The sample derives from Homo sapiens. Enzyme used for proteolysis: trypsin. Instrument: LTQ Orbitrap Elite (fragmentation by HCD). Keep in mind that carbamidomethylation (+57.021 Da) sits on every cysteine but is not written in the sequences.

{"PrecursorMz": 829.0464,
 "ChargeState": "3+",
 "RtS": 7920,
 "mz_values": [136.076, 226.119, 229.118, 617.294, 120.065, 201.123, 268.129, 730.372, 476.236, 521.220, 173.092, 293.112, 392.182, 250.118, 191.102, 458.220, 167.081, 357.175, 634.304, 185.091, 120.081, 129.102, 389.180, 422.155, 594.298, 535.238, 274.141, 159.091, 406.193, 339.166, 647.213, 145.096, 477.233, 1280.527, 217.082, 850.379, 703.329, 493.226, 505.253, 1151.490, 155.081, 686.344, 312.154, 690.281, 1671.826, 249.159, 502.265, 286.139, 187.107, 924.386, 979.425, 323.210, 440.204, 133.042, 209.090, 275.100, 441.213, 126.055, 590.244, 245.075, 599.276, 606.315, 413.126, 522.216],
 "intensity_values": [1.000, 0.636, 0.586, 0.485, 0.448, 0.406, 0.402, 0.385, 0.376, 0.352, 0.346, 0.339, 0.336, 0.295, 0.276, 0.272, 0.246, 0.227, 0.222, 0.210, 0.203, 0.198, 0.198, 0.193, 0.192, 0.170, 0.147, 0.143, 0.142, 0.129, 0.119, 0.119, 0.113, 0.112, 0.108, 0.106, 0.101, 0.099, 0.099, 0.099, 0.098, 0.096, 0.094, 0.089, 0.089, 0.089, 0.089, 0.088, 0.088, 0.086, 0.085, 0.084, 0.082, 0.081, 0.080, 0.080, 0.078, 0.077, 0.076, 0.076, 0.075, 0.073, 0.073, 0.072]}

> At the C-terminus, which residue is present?
T (threonine).

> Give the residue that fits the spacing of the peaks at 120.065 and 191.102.
Measured gap 71.037 versus residue mass 71.037: a match to alanine (A).

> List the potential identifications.
VEYELSEEGDEPQYLDLPSTAT
Posterior probability: 0.99

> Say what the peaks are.
y1: 120.07
y2: 191.10
y5: 476.24
b2: 229.12
b3: 392.18
b4: 521.22
b5: 634.30
b7: 850.38
b8: 979.43
b10: 1151.49
b11: 1280.53
y2-H2O: 173.09
y3-H2O: 274.14
y5-H2O: 458.22
y7-H2O: 686.34
b6-H2O: 703.33
a2: 201.12
a4: 493.23
a5: 606.32
int. PS-H2O: 167.08
int. PS: 185.09
int. SE: 217.08
int. PQ: 226.12
int. DE: 245.08
int. PST-H2O: 268.13
int. EY-H2O: 275.10
int. PST: 286.14
int. EY: 293.11
int. PSTA: 357.18
int. PQY: 389.18
int. EYE: 422.16
int. PQYL: 502.27
int. EYEL: 535.24
int. PQYLD: 617.29
int. PQYLDL: 730.37
Y immonium: 136.08

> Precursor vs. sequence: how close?
The m/z calculates to 829.0429, so the error is +4.3 ppm.

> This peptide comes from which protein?
Fibronectin (FN1, P02751), residues 752 to 773.